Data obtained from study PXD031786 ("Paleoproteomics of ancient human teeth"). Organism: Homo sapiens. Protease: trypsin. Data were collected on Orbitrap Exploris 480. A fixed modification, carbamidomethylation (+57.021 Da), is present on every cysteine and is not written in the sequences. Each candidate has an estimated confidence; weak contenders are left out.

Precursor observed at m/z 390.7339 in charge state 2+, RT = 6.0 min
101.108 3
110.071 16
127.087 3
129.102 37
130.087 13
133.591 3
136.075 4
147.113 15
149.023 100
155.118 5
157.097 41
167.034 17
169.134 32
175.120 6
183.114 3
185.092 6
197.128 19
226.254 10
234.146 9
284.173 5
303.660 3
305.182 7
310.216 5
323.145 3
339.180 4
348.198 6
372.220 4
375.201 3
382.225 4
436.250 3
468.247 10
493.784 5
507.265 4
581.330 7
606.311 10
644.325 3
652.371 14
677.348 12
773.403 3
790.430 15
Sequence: KAIYASK 75% or KALYASK 25%
The sequence fits with Ile and with Leu.
Measured neutral mass: 779.453 Da
Peaks accounted for, taking the likeliest candidate: 101.108 -> a1, 129.102 -> y1-H2O, 130.087 -> y1-NH3, 136.075 -> immonium Y, 147.113 -> y1, 183.114 -> b2-NH3, 234.146 -> y2, 305.182 -> y3, 382.225 -> parent-NH3^2, 468.247 -> y4, 581.330 -> y5, 652.371 -> y6